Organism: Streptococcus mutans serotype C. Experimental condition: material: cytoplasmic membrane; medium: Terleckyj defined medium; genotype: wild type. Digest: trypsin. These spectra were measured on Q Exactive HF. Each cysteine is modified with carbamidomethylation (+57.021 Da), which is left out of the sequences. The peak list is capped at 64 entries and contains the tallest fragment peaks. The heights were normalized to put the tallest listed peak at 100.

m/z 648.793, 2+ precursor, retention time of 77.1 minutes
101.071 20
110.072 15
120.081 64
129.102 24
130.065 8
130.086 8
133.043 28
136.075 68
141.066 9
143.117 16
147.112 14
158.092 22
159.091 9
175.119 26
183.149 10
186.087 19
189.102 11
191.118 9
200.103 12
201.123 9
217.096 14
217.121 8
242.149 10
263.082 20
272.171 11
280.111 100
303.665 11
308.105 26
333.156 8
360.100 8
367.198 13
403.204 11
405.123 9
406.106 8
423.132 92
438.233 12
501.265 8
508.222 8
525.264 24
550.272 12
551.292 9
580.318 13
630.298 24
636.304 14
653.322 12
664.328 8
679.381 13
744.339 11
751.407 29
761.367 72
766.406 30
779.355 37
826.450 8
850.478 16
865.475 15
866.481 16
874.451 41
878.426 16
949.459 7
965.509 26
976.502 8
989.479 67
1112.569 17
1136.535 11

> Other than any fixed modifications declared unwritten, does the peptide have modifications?
Negative.

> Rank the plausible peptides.
- CFDLNPFNNR [secure]

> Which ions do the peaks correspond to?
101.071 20 ?
110.072 15 ?
120.081 64 F immonium
129.102 24 ?
130.065 8 ?
130.086 8 ?
133.043 28 a_1
136.075 68 ?
141.066 9 ?
143.117 16 ?
147.112 14 ?
158.092 22 y_1-NH3
159.091 9 ?
175.119 26 y_1
183.149 10 ?
186.087 19 ?
189.102 11 ?
191.118 9 ?
200.103 12 ?
201.123 9 ?
217.096 14 ?
217.121 8 ?
242.149 10 ?
263.082 20 ?
272.171 11 ?
280.111 100 a_2
303.665 11 ?
308.105 26 b_2
333.156 8 ?
360.100 8 ?
367.198 13 ?
403.204 11 y_3
405.123 9 b_3-H2O
406.106 8 ?
423.132 92 b_3
438.233 12 ?
501.265 8 ?
508.222 8 ?
525.264 24 ?
550.272 12 y_4
551.292 9 ?
580.318 13 ?
630.298 24 y_5-NH3
636.304 14 ?
653.322 12 ?
664.328 8 ?
679.381 13 ?
744.339 11 y_6-NH3
751.407 29 ?
761.367 72 y_6
766.406 30 ?
779.355 37 ?
826.450 8 ?
850.478 16 ?
865.475 15 ?
866.481 16 ?
874.451 41 y_7
878.426 16 ?
949.459 7 ?
965.509 26 ?
976.502 8 ?
989.479 67 y_8
1112.569 17 ?
1136.535 11 ?
Likely interfering peptide: KETAAYDVAQVLQSAGYK [z=3] - 147.112 is y_1; 367.198 is y_3; 438.233 is y_4; 501.265 is b_5; 525.264 is y_5; 653.322 is y_6; 664.328 is b_6; 766.406 is y_7; 779.355 is b_7; 865.475 is y_8; 878.426 is b_8; 949.459 is b_9